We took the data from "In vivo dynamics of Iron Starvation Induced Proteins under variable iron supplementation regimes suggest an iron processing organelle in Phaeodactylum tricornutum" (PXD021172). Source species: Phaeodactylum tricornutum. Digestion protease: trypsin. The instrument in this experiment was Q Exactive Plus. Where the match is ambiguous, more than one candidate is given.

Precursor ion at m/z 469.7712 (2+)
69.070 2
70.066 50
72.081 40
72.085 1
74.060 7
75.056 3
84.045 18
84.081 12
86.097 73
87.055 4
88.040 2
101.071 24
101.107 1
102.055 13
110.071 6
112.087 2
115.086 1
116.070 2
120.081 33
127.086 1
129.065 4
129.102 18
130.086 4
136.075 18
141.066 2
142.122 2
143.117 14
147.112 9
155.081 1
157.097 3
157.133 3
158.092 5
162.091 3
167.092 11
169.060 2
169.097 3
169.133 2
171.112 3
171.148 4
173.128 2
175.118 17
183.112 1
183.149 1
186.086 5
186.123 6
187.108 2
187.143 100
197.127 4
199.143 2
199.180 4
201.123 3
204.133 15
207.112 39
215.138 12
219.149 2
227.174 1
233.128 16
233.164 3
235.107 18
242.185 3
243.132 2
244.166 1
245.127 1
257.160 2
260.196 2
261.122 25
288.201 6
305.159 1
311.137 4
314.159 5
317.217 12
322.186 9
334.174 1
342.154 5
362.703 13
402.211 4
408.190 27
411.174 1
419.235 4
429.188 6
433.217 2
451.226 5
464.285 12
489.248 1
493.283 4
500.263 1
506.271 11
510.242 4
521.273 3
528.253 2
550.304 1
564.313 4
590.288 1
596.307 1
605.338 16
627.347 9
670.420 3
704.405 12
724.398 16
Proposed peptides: {"TLPYFIGK": "99%"}
Chemical formula: C47H71N9O11
Protein: ABC transporter domain-containing protein (PHATRDRAFT_49726, B7GBP5)
Protein's organism: Phaeodactylum tricornutum
Measured neutral mass: 937.528 Da
What each peak is: immonium P (70.066) | a1 (74.060) | immonium K-NH3 (84.081) | immonium L/I (86.097) | immonium K (101.107) | immonium F (120.081) | y1-H2O (129.102) | y1-NH3 (130.086) | immonium Y (136.075) | int IG-CO (143.117) | y1 (147.112) | int IG (171.112) | y2-H2O (186.123) | y2-NH3 (187.108) | a2 (187.143) | b2-H2O (197.127) | y2 (204.133) | b2 (215.138) | int PY-CO (233.128) | int PY (261.122) | int YF (311.137) | y3 (317.217) | y6^2 (362.703) | int PYF (408.190) | y4 (464.285) | int LPYF (521.273) | y5 (627.347) | y6 (724.398)